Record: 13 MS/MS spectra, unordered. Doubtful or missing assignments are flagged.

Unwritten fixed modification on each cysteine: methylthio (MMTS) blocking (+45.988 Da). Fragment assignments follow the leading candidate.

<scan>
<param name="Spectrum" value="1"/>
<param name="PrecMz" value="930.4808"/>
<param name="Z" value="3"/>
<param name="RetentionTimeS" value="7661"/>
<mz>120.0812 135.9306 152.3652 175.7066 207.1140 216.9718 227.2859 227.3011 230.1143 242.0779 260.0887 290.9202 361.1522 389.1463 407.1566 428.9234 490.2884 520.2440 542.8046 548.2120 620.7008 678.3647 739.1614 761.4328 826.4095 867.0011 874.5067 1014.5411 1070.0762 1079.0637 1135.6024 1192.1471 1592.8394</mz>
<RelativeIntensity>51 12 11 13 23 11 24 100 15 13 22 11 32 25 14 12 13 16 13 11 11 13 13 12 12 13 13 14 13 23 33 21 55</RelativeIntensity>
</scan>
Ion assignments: 490.2884 -> y4, 761.4328 -> y7, 1592.8394 -> y14, 1014.5411 -> y18++, 1079.0637 -> y19++, 1135.6024 -> y20++, 1192.1471 -> y21++, 260.0887 -> b3, 407.1566 -> b4, 520.2440 -> b5, 242.0779 -> b3-H2O, 389.1463 -> b4-H2O, 120.0812 -> F immonium
Assignment: GN(deam)SFILEAINHPTYLEDLTGLTELK
How sure: 85%
Not ruled out: something unlisted - 15%
Chemical formula: C126H197N29O42
Bonds covered: 8 of 24
Order taken from the database: G1-S3, A8-H11, P12-L18, T19-L21, T22-K25

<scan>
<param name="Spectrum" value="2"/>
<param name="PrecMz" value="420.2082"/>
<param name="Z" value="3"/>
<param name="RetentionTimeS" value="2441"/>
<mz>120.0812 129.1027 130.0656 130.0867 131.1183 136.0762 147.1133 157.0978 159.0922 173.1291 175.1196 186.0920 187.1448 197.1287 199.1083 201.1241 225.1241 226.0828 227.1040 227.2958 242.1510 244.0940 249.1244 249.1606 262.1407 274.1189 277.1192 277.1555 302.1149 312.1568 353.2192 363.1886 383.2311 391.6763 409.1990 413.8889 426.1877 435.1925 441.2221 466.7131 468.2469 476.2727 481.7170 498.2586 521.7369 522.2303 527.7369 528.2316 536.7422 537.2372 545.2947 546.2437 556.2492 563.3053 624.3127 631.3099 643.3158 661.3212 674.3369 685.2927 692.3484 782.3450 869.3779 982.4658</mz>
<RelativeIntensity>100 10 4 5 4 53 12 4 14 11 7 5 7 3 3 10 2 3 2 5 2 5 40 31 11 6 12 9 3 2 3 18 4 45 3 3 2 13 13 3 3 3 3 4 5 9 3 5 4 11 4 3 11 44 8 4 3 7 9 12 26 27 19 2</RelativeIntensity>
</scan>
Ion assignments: 175.1196 -> y1, 441.2221 -> y3, 556.2492 -> y4, 685.2927 -> y5, 782.3450 -> y6, 391.6763 -> y6++, 869.3779 -> y7, 435.1925 -> y7++, 982.4658 -> y8, 277.1555 -> b2, 426.1877 -> y7-H2O++, 249.1606 -> a2, 136.0762 -> Y immonium
Assignment: IYLSPEDHER
How sure: 99%
Chemical formula: C55H83N15O19
Bonds covered: 7 of 9
Specificity: one end was not made by the enzyme
Order taken from the database: I1-Y2, H8-E9

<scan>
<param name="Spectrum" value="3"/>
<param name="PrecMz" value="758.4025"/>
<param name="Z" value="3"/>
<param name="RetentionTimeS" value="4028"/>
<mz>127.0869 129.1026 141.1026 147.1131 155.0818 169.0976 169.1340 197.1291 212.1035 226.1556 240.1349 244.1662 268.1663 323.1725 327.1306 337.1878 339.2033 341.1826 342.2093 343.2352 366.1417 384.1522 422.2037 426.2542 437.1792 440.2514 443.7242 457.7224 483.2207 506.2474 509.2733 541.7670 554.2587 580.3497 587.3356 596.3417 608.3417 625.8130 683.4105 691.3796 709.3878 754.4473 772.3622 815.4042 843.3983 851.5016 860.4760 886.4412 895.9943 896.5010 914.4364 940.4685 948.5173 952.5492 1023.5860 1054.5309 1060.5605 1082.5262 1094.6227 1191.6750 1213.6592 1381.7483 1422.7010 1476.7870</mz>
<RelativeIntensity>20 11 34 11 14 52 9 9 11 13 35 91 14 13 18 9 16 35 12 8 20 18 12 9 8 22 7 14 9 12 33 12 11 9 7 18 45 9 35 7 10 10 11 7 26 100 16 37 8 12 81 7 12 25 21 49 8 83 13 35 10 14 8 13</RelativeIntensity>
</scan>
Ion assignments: no ion series assigned
Assignment: unidentified

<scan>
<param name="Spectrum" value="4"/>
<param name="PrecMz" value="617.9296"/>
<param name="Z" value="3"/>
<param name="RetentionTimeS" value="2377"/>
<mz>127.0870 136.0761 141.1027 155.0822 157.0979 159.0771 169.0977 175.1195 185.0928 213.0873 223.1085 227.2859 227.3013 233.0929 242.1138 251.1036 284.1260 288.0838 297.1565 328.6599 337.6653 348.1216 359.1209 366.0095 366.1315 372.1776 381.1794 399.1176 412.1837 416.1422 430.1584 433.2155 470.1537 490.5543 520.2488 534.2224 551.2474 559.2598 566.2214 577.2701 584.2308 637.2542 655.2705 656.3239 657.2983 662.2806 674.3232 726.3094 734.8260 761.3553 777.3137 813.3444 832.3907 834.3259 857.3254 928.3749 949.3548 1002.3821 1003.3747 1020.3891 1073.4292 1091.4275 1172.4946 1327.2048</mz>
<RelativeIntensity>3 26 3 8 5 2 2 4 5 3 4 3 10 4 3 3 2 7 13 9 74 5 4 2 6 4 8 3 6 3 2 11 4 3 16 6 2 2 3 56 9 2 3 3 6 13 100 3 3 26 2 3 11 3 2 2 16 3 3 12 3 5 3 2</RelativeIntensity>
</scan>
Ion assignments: 175.1195 -> y1, 433.2155 -> y4, 520.2488 -> y5, 577.2701 -> y6, 674.3232 -> y7, 337.6653 -> y7++, 761.3553 -> y8, 381.1794 -> y8++, 832.3907 -> y9, 251.1036 -> b2, 366.1315 -> b3, 534.2224 -> b5, 662.2806 -> b6, 777.3137 -> b7, 834.3259 -> b8, 949.3548 -> b9, 1020.3891 -> b10, 1091.4275 -> b11, 559.2598 -> y6-H2O, 657.2983 -> y7-NH3, 328.6599 -> y7-H2O++, 372.1776 -> y8-H2O++, 1172.4946 -> y13-H2O, 734.8260 -> y16-H2O++, 233.0929 -> b2-H2O, 348.1216 -> b3-H2O, 1002.3821 -> b10-H2O, 1003.3747 -> b10-NH3, 1073.4292 -> b11-H2O, 223.1085 -> a2, 127.0870 -> PG-CO internal, 141.1027 -> PA-CO internal, 155.0822 -> PG internal, 157.0979 -> SP-CO internal, 159.0771 -> AS internal, 169.0977 -> PA internal, 185.0928 -> SP internal, 213.0873 -> DP internal, 242.1138 -> SPG internal, 284.1260 -> DPA internal, 288.0838 -> N(deam)GD internal, 297.1565 -> PAQ internal, 359.1209 -> N(deam)GDA internal, 412.1837 -> DPAQ internal, 416.1422 -> QN(deam)GD internal, 584.2308 -> PAQN(deam)GD internal, 136.0761 -> Y immonium
Assignment: YSDPAQN(deam)GDAASPGSGSNR
How sure: 95%
Chemical formula: C73H110N24O33
Bonds covered: 14 of 18
Order taken from the database: Y1-S2, P4-A5, G16-N18

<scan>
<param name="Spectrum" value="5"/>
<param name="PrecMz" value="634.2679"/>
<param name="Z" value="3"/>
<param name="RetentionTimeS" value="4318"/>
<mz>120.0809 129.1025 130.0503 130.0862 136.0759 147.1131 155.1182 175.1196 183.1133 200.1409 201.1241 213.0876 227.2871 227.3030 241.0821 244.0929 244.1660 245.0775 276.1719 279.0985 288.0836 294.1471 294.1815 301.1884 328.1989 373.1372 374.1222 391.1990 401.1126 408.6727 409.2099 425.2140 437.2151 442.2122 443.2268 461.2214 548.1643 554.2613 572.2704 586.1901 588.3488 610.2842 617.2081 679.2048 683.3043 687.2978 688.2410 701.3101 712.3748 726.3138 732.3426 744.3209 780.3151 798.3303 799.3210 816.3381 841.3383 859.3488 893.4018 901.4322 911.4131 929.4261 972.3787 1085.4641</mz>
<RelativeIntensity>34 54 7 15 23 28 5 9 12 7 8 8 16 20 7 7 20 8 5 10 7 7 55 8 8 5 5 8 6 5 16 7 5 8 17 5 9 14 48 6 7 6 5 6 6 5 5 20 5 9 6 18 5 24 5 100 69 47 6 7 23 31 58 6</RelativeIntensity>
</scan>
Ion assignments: 147.1131 -> y1, 294.1815 -> y2, 409.2099 -> y3, 687.2978 -> y5, 744.3209 -> y6, 841.3383 -> y7, 972.3787 -> y8, 1085.4641 -> y9, 200.1409 -> b2, 328.1989 -> b4, 443.2268 -> b5, 572.2704 -> b6, 701.3101 -> b7, 816.3381 -> b8, 408.6727 -> b8++, 929.4261 -> b9, 129.1025 -> y1-H2O, 130.0862 -> y1-NH3, 276.1719 -> y2-H2O, 391.1990 -> y3-H2O, 726.3138 -> y6-H2O, 183.1133 -> b2-NH3, 120.0809 -> b3-H2O++, 425.2140 -> b5-H2O, 554.2613 -> b6-H2O, 683.3043 -> b7-H2O, 798.3303 -> b8-H2O, 911.4131 -> b9-H2O, 901.4322 -> a9, 244.0929 -> GAD internal, 245.0775 -> DE internal, 279.0985 -> DY internal, 373.1372 -> GADE internal, 374.1222 -> DEE internal, 401.1126 -> MD(-h2o)GD internal, 136.0759 -> Y immonium
Assignment: KAGADEEDLMD(-h2o)GDYDFK
How sure: 85%
Not ruled out: something unlisted - 15%
Chemical formula: C81H117N19O32S
Bonds covered: 13 of 16
Order taken from the database: K1-A2, G3-A4, D13-Y14

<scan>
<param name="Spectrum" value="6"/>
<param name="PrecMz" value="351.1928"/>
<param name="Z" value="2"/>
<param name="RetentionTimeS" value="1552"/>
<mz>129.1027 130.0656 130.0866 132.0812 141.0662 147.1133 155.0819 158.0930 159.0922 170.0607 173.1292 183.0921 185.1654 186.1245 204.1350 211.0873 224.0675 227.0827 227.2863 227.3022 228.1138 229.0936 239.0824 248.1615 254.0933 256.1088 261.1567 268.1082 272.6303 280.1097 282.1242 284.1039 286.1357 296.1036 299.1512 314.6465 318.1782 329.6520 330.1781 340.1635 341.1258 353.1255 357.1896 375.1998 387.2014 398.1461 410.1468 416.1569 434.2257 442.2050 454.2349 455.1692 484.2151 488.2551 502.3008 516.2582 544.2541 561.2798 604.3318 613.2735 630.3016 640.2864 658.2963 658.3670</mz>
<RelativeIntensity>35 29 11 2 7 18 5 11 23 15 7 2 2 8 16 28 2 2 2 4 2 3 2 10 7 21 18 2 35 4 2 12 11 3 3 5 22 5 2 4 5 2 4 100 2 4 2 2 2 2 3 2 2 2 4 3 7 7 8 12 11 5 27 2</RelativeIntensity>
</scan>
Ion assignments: 147.1133 -> y1, 248.1615 -> y2, 434.2257 -> y4, 604.3318 -> y6, 155.0819 -> b2, 454.2349 -> b5, 129.1027 -> y1-H2O, 130.0866 -> y1-NH3
Assignment: PGLADTK
How sure: 75%
Not ruled out: something unlisted - 25%

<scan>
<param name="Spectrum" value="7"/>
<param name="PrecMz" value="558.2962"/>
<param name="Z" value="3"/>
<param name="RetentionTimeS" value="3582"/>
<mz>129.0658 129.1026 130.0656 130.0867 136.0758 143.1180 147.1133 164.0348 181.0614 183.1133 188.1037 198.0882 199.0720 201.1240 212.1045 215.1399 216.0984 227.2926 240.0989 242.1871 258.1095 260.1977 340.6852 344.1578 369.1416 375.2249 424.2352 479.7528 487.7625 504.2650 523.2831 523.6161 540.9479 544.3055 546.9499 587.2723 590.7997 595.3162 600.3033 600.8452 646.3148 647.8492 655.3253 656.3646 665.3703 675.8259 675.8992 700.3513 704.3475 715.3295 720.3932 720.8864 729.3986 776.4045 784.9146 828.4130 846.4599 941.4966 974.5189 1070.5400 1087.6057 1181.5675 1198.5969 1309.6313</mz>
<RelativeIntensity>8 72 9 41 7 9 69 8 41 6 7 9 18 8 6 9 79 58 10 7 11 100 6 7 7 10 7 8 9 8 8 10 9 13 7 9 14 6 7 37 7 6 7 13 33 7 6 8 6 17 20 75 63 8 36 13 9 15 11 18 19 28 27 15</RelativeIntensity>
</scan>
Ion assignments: 147.1133 -> y1, 260.1977 -> y2, 375.2249 -> y3, 504.2650 -> y4, 704.3475 -> y6, 846.4599 -> y7, 974.5189 -> y8, 487.7625 -> y8++, 1087.6057 -> y9, 544.3055 -> y9++, 600.8452 -> y10++, 665.3703 -> y11++, 729.3986 -> y12++, 216.0984 -> b2, 344.1578 -> b3, 129.1026 -> y1-H2O, 130.0867 -> y1-NH3, 242.1871 -> y2-H2O, 656.3646 -> y11-H2O++, 720.3932 -> y12-H2O++, 720.8864 -> y12-NH3++, 784.9146 -> y13-NH3++, 198.0882 -> b2-H2O, 199.0720 -> b2-NH3, 188.1037 -> a2, 240.0989 -> QE-H2O internal, 258.1095 -> QE internal
Assignment: SQQELLQK(me)EAEDLK
How sure: 75%
Not ruled out: SQQELLQKE(me)AEDLK - 10%; something unlisted - 15%
Same sequence; the site is what is uncertain.

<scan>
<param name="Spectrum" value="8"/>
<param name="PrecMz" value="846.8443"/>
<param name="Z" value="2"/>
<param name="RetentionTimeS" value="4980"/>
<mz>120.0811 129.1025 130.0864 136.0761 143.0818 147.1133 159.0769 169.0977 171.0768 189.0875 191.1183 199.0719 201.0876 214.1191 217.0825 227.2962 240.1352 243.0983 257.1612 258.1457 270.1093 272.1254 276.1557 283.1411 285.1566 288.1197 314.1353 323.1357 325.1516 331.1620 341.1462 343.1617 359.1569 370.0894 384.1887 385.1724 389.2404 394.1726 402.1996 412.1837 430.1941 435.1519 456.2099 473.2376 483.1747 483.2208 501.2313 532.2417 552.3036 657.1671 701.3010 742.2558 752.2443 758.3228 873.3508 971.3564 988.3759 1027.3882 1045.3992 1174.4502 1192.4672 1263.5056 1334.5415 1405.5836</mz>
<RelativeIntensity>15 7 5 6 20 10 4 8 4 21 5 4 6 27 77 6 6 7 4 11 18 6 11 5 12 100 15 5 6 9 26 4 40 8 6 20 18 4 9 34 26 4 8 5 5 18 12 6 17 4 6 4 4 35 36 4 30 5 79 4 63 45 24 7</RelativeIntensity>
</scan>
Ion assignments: 147.1133 -> y1, 276.1557 -> y2, 389.2404 -> y3, 552.3036 -> y4, 701.3010 -> y5, 758.3228 -> y6, 873.3508 -> y7, 988.3759 -> y8, 1045.3992 -> y9, 1192.4672 -> y10, 1263.5056 -> y11, 1334.5415 -> y12, 1405.5836 -> y13, 217.0825 -> b2, 288.1197 -> b3, 359.1569 -> b4, 430.1941 -> b5, 501.2313 -> b6, 129.1025 -> y1-H2O, 130.0864 -> y1-NH3, 258.1457 -> y2-H2O, 971.3564 -> y8-NH3, 1027.3882 -> y9-H2O, 1174.4502 -> y10-H2O, 199.0719 -> b2-H2O, 270.1093 -> b3-H2O, 341.1462 -> b4-H2O, 412.1837 -> b5-H2O, 483.2208 -> b6-H2O, 189.0875 -> a2, 331.1620 -> a4, 402.1996 -> a5, 473.2376 -> a6, 143.0818 -> AA internal, 201.0876 -> EA internal, 214.1191 -> AAA internal, 272.1254 -> EAA internal, 285.1566 -> AAAA internal, 343.1617 -> EAAA internal, 370.0894 -> GCY internal, 435.1519 -> FGN(deam)D internal, 483.1747 -> GCYL internal, 120.0811 -> F immonium, 136.0761 -> Y immonium
Assignment: SEAAAAFGN(deam)DGCYLEK
How sure: 99%
Chemical formula: C71H105N17O27S2
Bonds covered: 14 of 15
Order taken from the database: S1-E2

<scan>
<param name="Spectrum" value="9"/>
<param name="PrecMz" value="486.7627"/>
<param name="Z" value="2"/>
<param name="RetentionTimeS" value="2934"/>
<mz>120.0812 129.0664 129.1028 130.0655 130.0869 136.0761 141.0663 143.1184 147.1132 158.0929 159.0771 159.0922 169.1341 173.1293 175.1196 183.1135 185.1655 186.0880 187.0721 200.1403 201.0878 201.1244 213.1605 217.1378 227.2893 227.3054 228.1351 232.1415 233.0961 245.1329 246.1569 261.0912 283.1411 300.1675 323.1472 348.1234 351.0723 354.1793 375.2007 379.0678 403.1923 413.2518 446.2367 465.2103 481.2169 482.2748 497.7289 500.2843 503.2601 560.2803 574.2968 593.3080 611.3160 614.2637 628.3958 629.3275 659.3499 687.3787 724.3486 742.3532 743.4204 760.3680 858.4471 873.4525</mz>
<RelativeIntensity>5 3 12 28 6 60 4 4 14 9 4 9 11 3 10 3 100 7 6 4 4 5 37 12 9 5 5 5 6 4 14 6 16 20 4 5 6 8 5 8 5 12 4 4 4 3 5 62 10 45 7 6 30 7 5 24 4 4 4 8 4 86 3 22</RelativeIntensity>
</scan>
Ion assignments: 147.1132 -> y1, 300.1675 -> y2, 413.2518 -> y3, 500.2843 -> y4, 629.3275 -> y5, 760.3680 -> y6, 873.4525 -> y7, 213.1605 -> b2, 560.2803 -> b5, 129.1028 -> y1-H2O, 130.0869 -> y1-NH3, 283.1411 -> y2-NH3, 482.2748 -> y4-H2O, 611.3160 -> y5-H2O, 742.3532 -> y6-H2O, 185.1655 -> a2, 173.1293 -> SI-CO internal, 183.1135 -> SI-H2O internal, 201.1244 -> SI internal, 217.1378 -> LM-CO internal, 233.0961 -> ME-CO internal, 245.1329 -> LM internal, 261.0912 -> ME internal, 348.1234 -> MES internal, 354.1793 -> SIH(ox) internal
Assignment: VLMESIH(ox)K
How sure: 90%
Chemical formula: C42H73N11O13S
Bonds covered: 7 of 7
Order taken from the database: none

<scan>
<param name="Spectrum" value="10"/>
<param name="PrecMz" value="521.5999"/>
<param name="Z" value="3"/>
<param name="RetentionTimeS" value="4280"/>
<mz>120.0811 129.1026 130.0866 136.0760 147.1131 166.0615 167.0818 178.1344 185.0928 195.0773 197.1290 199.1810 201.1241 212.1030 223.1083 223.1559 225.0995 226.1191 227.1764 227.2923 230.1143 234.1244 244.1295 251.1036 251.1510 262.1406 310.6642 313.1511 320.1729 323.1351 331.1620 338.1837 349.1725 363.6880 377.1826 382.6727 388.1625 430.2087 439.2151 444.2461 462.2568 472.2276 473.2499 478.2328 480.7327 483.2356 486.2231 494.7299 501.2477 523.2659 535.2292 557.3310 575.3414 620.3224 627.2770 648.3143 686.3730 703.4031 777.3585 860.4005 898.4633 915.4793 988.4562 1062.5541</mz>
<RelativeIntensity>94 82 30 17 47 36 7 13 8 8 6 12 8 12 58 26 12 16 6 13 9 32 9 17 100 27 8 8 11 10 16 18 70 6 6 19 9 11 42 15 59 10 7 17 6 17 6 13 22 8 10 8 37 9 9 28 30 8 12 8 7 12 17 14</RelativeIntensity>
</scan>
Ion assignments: 147.1131 -> y1, 262.1406 -> y2, 349.1725 -> y3, 462.2568 -> y4, 575.3414 -> y5, 703.4031 -> y6, 915.4793 -> y8, 1062.5541 -> y9, 251.1510 -> b2, 338.1837 -> b3, 501.2477 -> b4, 648.3143 -> b5, 777.3585 -> b6, 860.4005 -> b7, 988.4562 -> b8, 494.7299 -> b8++, 129.1026 -> y1-H2O, 130.0866 -> y1-NH3, 244.1295 -> y2-H2O, 331.1620 -> y3-H2O, 444.2461 -> y4-H2O, 557.3310 -> y5-H2O, 686.3730 -> y6-NH3, 523.2659 -> y9-NH3++, 320.1729 -> b3-H2O, 483.2356 -> b4-H2O, 486.2231 -> b8-NH3++, 223.1559 -> a2, 473.2499 -> a4, 620.3224 -> a5, 199.1810 -> LL-CO internal, 201.1241 -> LS internal, 212.1030 -> T(-h2o)Q internal, 223.1083 -> SY-CO internal, 225.0995 -> HS internal, 227.1764 -> LL internal, 251.1036 -> SY internal, 388.1625 -> HSY internal, 535.2292 -> HSYF internal, 120.0811 -> F immonium, 136.0760 -> Y immonium
Assignment: LHSYFET(-h2o)QLLSDK
How sure: 90%
Chemical formula: C72H107N17O22
Bonds covered: 11 of 12
Order taken from the database: L1-H2

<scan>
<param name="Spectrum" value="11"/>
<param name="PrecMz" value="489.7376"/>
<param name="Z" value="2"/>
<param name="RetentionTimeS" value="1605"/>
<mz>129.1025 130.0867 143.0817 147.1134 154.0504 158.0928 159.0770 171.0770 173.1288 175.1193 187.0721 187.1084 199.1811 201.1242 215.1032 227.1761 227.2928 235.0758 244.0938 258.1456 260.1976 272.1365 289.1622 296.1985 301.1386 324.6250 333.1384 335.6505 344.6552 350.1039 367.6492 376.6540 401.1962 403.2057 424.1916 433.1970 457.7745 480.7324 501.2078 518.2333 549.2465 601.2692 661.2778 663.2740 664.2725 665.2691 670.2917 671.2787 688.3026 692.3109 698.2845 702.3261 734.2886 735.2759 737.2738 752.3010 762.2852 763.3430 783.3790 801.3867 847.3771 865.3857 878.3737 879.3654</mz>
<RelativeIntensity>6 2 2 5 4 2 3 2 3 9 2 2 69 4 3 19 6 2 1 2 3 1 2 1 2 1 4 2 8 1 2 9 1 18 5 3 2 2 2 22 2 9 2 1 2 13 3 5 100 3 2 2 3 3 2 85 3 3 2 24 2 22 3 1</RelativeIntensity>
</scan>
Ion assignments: 175.1193 -> y1, 289.1622 -> y2, 403.2057 -> y3, 518.2333 -> y4, 665.2691 -> y5, 333.1384 -> y5++, 752.3010 -> y6, 376.6540 -> y6++, 865.3857 -> y7, 433.1970 -> y7++, 227.1761 -> b2, 158.0928 -> y1-NH3, 272.1365 -> y2-NH3, 501.2078 -> y4-NH3, 601.2692 -> y5-CH4SO, 301.1386 -> y5-CH4SO++, 324.6250 -> y5-NH3++, 688.3026 -> y6-CH4SO, 734.2886 -> y6-H2O, 735.2759 -> y6-NH3, 344.6552 -> y6-CH4SO++, 367.6492 -> y6-H2O++, 801.3867 -> y7-CH4SO, 847.3771 -> y7-H2O, 401.1962 -> y7-CH4SO++, 424.1916 -> y7-H2O++, 296.1985 -> b3-H2O, 199.1811 -> a2, 480.7324 -> prec-H2O++, 173.1288 -> LS-CO internal, 201.1242 -> LS internal, 235.0758 -> SM(ox) internal, 350.1039 -> SM(ox)D internal
Assignment: ILSM(ox)DNNR
How sure: 99%
Chemical formula: C38H67N13O15S
Bonds covered: 7 of 7
From protein: Keratin, type II cytoskeletal 1 (KRT1, P04264)
Specificity: one end was not made by the enzyme
Order taken from the database: none

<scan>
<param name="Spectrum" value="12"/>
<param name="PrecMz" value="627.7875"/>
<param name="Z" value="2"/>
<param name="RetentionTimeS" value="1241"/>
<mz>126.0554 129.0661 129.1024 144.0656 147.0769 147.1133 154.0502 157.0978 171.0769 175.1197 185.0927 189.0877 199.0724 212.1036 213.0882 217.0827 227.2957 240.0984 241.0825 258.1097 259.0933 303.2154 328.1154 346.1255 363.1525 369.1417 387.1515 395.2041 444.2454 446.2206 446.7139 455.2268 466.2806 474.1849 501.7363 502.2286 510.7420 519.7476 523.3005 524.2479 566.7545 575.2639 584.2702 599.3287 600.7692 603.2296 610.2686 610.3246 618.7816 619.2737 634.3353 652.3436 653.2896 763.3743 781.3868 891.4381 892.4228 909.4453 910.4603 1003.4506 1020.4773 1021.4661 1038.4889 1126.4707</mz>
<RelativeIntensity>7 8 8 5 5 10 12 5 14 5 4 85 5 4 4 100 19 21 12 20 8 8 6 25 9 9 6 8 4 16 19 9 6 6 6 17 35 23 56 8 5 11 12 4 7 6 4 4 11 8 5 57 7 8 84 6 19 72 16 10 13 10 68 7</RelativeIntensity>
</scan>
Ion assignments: 147.1133 -> y1, 303.2154 -> y2, 466.2806 -> y3, 523.3005 -> y4, 652.3436 -> y5, 781.3868 -> y6, 909.4453 -> y7, 455.2268 -> y7++, 1038.4889 -> y8, 519.7476 -> y8++, 584.2702 -> y9++, 217.0827 -> b2, 346.1255 -> b3, 474.1849 -> b4, 603.2296 -> b5, 129.1024 -> y1-H2O, 634.3353 -> y5-H2O, 763.3743 -> y6-H2O, 891.4381 -> y7-H2O, 892.4228 -> y7-NH3, 446.2206 -> y7-H2O++, 446.7139 -> y7-NH3++, 1020.4773 -> y8-H2O, 1021.4661 -> y8-NH3, 510.7420 -> y8-H2O++, 575.2639 -> y9-H2O++, 199.0724 -> b2-H2O, 328.1154 -> b3-H2O, 189.0877 -> a2, 618.7816 -> prec-H2O++, 619.2737 -> prec-NH3++, 240.0984 -> EQ-H2O internal, 241.0825 -> EE-H2O internal, 258.1097 -> EQ internal, 259.0933 -> EE internal, 369.1417 -> EEQ-H2O internal, 387.1515 -> EEQ internal
Assignment: SEEQEEGYRK
How sure: 90%
Chemical formula: C51H79N15O22
Bonds covered: 9 of 9
From protein: Uncharacterized protein At5g39570 (At5g39570, Q9FKA5)
Order taken from the database: none

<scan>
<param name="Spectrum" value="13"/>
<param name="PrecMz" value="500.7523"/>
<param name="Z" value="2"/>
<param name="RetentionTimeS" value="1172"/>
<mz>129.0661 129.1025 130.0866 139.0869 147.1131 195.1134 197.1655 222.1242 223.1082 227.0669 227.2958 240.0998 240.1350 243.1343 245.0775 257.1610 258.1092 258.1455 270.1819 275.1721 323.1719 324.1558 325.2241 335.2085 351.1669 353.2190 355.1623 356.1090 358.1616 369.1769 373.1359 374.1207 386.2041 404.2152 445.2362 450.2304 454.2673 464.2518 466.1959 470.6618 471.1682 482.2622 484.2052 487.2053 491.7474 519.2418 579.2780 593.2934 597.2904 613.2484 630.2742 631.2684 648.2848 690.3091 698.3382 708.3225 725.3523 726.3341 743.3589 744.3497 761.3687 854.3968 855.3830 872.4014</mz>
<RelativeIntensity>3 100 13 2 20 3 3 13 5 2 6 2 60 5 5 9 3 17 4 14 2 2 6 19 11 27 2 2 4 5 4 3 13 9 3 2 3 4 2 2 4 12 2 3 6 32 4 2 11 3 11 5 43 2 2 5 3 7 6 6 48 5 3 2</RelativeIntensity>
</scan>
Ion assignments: 147.1131 -> y1, 275.1721 -> y2, 404.2152 -> y3, 519.2418 -> y4, 648.2848 -> y5, 761.3687 -> y6, 445.2362 -> y7++, 240.1350 -> b2, 353.2190 -> b3, 482.2622 -> b4, 597.2904 -> b5, 726.3341 -> b6, 854.3968 -> b7, 129.1025 -> y1-H2O, 130.0866 -> y1-NH3, 257.1610 -> y2-H2O, 258.1455 -> y2-NH3, 386.2041 -> y3-H2O, 630.2742 -> y5-H2O, 743.3589 -> y6-H2O, 744.3497 -> y6-NH3, 222.1242 -> b2-H2O, 223.1082 -> b2-NH3, 335.2085 -> b3-H2O, 464.2518 -> b4-H2O, 579.2780 -> b5-H2O, 708.3225 -> b6-H2O, 325.2241 -> a3, 454.2673 -> a4, 698.3382 -> a6, 491.7474 -> prec-H2O++, 227.0669 -> ED-H2O internal, 240.0998 -> EQ-H2O internal, 243.1343 -> LE internal, 245.0775 -> ED internal, 258.1092 -> EQ internal, 356.1090 -> EDE-H2O internal, 358.1616 -> LED internal, 373.1359 -> DEQ internal, 374.1207 -> EDE internal, 487.2053 -> LEDE internal
Assignment: (pyro)-EKLEDEQK
How sure: 90%
Chemical formula: C42H69N11O17
Bonds covered: 7 of 7
Order taken from the database: none

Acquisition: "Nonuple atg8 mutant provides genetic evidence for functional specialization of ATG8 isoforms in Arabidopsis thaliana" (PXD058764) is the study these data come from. The biological source of the sample is Arabidopsis thaliana. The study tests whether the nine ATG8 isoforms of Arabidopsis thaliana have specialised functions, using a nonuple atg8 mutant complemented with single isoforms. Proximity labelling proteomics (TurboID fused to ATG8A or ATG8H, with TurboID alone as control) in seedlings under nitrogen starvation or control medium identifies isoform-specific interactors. Sample conditions: strain: Col-0; material: seedlings, 7-day-old; extract: streptavidin pull-down of biotinylated proteins, on-bead trypsin digest. Proteins were cut into peptides with trypsin. Fragmentation was carried out by HCD, with Orbitrap Exploris 480 as the instrument.